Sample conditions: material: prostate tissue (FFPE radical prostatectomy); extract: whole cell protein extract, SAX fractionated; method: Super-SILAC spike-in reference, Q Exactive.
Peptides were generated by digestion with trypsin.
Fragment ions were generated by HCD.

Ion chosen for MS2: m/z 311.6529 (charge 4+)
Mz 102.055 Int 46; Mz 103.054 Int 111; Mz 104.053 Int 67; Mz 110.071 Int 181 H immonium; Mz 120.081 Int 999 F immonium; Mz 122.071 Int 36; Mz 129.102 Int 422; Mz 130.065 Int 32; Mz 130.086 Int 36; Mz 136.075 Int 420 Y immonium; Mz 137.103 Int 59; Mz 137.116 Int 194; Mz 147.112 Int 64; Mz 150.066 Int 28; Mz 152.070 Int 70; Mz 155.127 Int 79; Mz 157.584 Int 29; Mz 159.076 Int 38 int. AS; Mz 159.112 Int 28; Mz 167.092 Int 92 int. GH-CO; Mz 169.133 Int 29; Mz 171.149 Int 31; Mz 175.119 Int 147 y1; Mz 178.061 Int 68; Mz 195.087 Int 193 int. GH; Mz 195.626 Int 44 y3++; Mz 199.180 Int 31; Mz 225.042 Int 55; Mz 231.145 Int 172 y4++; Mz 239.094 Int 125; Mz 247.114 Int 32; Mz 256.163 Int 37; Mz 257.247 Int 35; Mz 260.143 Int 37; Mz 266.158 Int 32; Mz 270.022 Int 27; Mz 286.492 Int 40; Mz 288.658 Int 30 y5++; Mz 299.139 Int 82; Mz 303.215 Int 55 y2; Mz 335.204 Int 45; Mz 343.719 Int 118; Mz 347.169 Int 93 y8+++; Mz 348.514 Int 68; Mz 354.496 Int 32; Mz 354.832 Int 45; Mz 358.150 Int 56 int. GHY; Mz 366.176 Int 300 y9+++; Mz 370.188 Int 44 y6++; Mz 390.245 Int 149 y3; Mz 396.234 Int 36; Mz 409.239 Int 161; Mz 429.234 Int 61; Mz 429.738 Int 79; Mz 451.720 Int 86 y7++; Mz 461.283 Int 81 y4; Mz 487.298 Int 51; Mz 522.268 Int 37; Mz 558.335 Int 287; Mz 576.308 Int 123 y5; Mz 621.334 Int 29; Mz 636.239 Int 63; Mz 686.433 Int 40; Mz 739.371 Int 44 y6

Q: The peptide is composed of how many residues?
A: Length: 10 residues.

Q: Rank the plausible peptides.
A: FGHYYDASKR (prob. 0.99)

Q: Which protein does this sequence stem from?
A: Elongator complex protein 4 (ELP4, Q96EB1), residues 180 to 189.

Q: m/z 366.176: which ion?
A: The peak at m/z 366.176 belongs to y9+++, i.e. the last 9 residues (GHYYDASKR), charge 3+.

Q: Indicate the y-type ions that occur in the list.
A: y1, y2, y3, y4, y5, y6, y7, y8 and y9.